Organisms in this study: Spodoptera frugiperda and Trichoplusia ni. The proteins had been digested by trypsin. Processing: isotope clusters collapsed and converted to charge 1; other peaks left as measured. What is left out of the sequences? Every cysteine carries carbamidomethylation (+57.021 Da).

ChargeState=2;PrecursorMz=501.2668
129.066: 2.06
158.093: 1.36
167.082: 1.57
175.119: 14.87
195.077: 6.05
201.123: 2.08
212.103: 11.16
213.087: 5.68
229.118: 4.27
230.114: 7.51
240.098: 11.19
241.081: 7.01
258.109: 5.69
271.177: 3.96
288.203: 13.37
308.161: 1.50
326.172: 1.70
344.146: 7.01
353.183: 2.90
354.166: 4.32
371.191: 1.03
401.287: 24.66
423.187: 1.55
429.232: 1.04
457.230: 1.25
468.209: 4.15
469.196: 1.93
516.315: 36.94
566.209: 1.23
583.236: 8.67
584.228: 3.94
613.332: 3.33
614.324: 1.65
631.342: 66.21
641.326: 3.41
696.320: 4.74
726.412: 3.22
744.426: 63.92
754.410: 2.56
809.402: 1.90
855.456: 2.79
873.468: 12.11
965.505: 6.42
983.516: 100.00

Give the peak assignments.
175.12 [y1], 288.20 [y2], 401.29 [y3], 516.32 [y4], 631.34 [y5], 744.43 [y6], 873.47 [y7], 258.11 [b2], 371.19 [b3], 158.09 [y1-NH3], 271.18 [y2-NH3], 613.33 [y5-H2O], 726.41 [y6-H2O], 855.46 [y7-H2O], 240.10 [b2-H2O], 241.08 [b2-NH3], 353.18 [b3-H2O], 354.17 [b3-NH3], 468.21 [b4-H2O], 469.20 [b4-NH3], 583.24 [b5-H2O], 696.32 [b6-H2O], 809.40 [b7-H2O], 230.11 [a2], 201.12 [int(LD-CO)], 229.12 [int(LD)], 344.15 [int(LDD)], 457.23 [int(LDDI)]

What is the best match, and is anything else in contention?
QELDDILR, 99%

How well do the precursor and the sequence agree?
Since the calculated m/z is 501.2667, the error works out to +0.1 ppm.

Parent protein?
Chromodomain-helicase-DNA-binding protein Mi-2 homolog isoform X1 (LOC118266664, A0A2H1WZF7, Spodoptera frugiperda), residues 1213 to 1220 (other genes whose proteins hold it: 1).